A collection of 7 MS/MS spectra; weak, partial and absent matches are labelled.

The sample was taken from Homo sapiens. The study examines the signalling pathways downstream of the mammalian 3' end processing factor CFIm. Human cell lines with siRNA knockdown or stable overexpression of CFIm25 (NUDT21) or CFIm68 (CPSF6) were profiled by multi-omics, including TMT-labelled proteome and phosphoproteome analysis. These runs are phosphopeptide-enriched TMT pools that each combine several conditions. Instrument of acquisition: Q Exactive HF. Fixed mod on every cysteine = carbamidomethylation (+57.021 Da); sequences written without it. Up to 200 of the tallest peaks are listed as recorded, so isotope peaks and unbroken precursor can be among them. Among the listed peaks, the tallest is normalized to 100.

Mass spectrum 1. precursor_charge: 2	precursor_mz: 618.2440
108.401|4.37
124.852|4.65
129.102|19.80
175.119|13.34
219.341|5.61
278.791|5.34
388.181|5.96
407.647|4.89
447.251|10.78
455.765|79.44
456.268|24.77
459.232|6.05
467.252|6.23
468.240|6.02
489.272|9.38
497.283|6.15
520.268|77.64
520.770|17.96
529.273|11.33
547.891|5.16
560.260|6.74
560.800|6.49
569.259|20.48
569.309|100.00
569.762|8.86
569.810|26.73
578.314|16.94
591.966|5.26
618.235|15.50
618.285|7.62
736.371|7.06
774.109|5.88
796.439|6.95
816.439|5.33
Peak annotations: -
Call: unidentified

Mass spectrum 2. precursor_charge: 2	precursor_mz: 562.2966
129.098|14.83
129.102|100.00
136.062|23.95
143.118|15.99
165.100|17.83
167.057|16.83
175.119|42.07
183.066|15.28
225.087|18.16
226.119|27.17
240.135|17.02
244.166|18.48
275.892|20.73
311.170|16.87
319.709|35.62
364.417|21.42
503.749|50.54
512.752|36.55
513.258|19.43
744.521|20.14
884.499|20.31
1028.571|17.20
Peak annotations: -
Call: no confident match

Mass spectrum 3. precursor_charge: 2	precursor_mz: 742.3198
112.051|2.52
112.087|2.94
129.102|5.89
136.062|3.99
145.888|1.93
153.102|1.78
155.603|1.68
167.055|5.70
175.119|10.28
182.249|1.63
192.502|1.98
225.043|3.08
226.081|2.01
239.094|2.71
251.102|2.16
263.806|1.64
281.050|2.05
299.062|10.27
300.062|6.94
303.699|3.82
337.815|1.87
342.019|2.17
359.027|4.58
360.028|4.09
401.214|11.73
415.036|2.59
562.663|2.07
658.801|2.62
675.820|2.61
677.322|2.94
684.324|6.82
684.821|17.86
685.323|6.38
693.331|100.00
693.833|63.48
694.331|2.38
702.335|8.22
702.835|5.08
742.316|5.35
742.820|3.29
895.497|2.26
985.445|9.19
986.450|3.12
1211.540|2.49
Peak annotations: -
Call: unknown

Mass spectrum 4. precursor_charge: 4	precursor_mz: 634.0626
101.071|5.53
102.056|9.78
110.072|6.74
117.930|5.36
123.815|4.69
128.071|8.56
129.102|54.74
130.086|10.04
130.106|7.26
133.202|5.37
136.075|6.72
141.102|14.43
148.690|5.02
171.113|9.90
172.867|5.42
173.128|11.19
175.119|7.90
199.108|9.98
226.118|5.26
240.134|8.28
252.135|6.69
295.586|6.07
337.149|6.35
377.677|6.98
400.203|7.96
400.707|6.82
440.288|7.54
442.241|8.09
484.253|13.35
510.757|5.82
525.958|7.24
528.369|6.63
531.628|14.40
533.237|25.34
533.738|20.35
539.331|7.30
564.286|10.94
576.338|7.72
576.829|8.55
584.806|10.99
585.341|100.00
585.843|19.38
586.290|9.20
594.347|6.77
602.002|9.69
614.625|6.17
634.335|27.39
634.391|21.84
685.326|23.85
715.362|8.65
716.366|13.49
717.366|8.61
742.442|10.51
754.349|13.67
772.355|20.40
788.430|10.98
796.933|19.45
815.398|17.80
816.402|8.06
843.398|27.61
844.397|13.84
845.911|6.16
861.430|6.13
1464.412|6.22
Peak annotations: -
Call: unassigned

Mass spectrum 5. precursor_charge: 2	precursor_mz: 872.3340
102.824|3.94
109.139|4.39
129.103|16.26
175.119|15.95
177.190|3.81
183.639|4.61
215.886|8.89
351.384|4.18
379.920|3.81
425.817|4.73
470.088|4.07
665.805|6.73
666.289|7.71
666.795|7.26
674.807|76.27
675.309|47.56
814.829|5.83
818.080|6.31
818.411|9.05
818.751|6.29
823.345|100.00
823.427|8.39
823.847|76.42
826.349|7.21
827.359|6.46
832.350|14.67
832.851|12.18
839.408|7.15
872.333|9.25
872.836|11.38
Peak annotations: -
Call: no peptide assigned

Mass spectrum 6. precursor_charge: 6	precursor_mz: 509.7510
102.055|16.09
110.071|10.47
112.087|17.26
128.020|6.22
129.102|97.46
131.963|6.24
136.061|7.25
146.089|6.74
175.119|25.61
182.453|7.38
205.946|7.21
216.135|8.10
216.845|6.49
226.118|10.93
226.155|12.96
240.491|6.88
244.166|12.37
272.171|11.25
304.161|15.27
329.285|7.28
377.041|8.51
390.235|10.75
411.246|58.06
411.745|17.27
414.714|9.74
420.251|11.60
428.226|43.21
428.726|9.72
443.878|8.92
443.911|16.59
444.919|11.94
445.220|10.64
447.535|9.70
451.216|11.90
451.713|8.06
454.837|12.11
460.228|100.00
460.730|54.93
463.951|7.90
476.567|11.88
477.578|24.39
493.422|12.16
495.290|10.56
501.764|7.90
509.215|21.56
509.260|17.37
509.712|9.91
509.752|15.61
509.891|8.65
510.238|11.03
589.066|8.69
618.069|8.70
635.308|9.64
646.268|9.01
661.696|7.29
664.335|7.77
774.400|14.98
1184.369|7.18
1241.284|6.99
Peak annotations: -
Call: no reliable match

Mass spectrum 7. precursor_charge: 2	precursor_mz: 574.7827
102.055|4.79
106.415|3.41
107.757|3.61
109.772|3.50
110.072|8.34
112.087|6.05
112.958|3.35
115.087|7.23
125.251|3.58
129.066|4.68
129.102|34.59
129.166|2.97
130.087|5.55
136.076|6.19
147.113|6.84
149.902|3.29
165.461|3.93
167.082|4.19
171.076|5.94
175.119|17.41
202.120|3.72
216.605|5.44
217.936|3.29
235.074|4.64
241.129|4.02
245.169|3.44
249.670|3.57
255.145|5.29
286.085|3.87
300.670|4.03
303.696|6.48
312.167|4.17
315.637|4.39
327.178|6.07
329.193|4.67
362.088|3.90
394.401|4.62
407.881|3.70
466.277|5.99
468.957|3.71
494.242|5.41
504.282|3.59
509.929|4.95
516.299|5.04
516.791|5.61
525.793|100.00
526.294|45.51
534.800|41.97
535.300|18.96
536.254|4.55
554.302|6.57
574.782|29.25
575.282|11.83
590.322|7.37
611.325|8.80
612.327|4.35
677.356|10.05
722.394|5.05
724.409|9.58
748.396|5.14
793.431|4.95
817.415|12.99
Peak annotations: -
Call: no reliable match